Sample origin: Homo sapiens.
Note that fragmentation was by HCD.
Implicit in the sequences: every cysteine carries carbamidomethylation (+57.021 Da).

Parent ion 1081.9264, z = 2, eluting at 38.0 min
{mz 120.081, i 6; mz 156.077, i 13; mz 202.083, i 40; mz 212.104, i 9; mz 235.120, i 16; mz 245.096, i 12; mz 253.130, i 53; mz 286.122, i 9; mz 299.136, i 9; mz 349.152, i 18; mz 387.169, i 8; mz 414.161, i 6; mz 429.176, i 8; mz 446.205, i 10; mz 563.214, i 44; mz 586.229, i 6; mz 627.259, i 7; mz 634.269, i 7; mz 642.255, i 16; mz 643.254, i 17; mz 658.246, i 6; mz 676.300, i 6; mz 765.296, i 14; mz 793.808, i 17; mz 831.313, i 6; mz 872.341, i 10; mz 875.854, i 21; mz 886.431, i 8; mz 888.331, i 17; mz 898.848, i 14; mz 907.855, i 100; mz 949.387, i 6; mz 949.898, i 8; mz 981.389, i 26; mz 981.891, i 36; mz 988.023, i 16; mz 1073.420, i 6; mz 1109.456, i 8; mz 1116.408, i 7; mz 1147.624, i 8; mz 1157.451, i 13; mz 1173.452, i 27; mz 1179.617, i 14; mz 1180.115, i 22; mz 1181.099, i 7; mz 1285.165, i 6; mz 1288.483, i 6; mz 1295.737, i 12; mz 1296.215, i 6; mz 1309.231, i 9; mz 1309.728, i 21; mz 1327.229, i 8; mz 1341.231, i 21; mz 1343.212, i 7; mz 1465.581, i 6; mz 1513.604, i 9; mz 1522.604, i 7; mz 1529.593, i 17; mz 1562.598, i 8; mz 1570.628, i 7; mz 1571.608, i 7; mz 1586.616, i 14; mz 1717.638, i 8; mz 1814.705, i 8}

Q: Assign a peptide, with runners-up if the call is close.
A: SNFPMGPGSDGPMGGMGGM[+15.9949]EPH
Probability correct: 0.95
Alternative assignments: -

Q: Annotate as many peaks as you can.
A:
ion	m/z
y1 +H	156.077
y2 +P	253.130
y5 +GM[+15.9949]E	586.229
y6 +G	643.254
y8 +GM	831.313
y9 +G	888.331
y12 +GPM	1173.452
y13 +D	1288.483
y16 +PGS	1529.593
y16++	765.296
y17 +G	1586.616
y17++	793.808
y18 +M	1717.638
y19 +P	1814.705
y19++	907.855
y20++ +F	981.389
b2 +SN	202.083
b3 +F	349.152
b4 +P	446.205
b6 +MG	634.269
y2-H2O	235.120
y12-CH4SO	1109.456
y16-CH4SO	1465.581
y17-CH4SO	1522.604
y19-CH4SO++	875.854
y19-H2O++	898.848
y20-CH4SO++	949.387
b4-NH3	429.176
precursor-NH3++	1073.420
int GPG	212.104
int PMG	286.122
int GPGS	299.136
int PGSDG	414.161
F immonium	120.081
y20++ isotope	981.891

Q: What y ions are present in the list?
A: y1, y2, y5, y6, y8, y9, y12, y13, y16, y17, y18, y19 and y20.

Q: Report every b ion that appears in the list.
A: b2, b3, b4 and b6.